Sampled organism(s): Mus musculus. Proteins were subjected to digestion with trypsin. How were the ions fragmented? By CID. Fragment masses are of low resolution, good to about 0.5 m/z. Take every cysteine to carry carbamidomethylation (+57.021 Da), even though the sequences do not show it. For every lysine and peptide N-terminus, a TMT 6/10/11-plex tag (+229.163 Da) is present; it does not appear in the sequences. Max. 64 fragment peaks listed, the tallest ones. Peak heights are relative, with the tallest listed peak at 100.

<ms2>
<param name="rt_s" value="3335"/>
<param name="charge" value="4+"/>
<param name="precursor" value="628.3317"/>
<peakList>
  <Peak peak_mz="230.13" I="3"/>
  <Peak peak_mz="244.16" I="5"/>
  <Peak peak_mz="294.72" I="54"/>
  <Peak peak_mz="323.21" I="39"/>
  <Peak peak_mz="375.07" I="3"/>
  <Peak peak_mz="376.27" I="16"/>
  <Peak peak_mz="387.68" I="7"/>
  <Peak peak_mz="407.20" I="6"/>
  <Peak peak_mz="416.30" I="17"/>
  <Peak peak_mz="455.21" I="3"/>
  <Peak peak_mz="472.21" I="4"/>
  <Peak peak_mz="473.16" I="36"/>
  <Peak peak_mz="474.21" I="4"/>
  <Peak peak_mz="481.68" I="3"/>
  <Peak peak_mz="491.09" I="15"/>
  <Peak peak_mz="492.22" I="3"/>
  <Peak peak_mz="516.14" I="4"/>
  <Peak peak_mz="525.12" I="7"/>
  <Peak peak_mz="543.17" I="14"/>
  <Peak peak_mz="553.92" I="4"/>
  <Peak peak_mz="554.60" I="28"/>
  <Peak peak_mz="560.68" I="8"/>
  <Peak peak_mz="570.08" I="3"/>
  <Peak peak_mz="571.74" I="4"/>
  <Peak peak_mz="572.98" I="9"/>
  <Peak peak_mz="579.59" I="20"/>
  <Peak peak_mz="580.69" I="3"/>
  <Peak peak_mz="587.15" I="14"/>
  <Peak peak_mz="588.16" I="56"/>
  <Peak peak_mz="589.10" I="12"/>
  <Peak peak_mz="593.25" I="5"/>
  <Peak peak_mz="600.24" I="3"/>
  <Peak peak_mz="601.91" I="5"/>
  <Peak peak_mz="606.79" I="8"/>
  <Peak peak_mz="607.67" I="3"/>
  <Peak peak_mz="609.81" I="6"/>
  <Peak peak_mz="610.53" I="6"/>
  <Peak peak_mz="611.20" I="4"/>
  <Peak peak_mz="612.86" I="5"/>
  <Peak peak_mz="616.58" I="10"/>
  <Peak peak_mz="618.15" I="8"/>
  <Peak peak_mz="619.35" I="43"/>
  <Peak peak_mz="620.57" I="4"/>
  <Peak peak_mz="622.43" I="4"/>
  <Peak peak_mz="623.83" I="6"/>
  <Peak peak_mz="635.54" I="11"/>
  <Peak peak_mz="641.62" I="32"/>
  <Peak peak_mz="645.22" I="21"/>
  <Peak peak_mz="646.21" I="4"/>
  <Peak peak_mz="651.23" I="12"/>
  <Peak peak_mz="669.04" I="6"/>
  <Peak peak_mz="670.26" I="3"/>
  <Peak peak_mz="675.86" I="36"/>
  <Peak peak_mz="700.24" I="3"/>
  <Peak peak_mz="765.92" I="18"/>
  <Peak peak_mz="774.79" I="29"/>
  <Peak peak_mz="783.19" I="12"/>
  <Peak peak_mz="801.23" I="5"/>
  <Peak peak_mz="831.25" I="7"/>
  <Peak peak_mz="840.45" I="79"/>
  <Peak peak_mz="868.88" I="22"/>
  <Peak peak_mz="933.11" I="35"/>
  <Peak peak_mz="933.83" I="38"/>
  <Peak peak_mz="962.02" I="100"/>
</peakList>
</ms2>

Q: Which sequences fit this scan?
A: LDAYKADDPTMGEGPDK, 99%

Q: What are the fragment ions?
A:
294.72	y3++
323.21	y4++
376.27	y1
416.30	y6++
491.09	y2
492.22	y2 13C
560.68	b6++
588.16	y3
589.10	y3 13C
618.15	b7++
645.22	y4
646.21	y4 13C
675.86	b8++
765.92	b10-H2O++
774.79	b10++
831.25	y6
840.45	b11++
868.88	b12++
933.83	b13++
962.02	b14++

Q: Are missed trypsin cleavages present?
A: Yes; the enzyme missed 1, after K5.

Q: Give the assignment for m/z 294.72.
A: Identity of m/z 294.72: y3++ - the last 3 residues (PDK), charge 2+.